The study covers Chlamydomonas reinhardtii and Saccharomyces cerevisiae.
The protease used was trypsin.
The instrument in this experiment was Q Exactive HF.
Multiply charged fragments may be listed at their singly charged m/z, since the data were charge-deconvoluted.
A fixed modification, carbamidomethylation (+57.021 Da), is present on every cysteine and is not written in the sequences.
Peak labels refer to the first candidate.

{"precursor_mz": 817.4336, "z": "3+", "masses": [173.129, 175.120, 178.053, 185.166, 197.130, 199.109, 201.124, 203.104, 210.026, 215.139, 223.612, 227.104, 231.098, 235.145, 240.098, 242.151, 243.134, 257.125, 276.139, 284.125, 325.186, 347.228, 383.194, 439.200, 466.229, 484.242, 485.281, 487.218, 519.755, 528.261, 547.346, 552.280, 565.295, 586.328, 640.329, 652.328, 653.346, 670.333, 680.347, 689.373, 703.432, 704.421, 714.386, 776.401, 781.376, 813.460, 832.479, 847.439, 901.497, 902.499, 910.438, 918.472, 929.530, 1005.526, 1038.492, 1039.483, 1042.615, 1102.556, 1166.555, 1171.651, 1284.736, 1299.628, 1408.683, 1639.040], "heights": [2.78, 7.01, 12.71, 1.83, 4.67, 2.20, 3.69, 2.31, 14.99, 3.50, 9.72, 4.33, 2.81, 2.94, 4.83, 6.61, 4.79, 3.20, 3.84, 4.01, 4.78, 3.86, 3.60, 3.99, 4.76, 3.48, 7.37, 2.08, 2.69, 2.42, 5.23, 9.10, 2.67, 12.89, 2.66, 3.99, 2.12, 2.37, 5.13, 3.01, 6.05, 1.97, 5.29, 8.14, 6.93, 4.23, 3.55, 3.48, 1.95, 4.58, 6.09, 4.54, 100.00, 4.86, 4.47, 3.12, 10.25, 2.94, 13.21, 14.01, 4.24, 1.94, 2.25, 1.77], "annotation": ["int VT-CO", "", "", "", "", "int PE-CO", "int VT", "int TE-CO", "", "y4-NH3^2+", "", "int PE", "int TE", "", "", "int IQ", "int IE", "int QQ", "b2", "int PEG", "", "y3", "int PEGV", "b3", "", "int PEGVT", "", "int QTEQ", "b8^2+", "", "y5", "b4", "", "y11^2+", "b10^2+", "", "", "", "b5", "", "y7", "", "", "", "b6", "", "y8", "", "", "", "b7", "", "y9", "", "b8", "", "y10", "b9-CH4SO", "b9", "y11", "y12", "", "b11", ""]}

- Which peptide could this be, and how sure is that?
  #1 M(+15.99)KYIQTEQQIEIPEGVTVSIK, probability 0.99

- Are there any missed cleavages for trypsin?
  Total missed: 1 (after K2).

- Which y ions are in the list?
  y3, y5, y7, y8, y9, y10, y11 and y12.

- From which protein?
  Large ribosomal subunit protein uL6B (RPL9B, P51401, Saccharomyces cerevisiae), residues 1 to 21.

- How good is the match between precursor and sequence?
  Referenced to the computed m/z of 817.4331, the error is +0.6 ppm.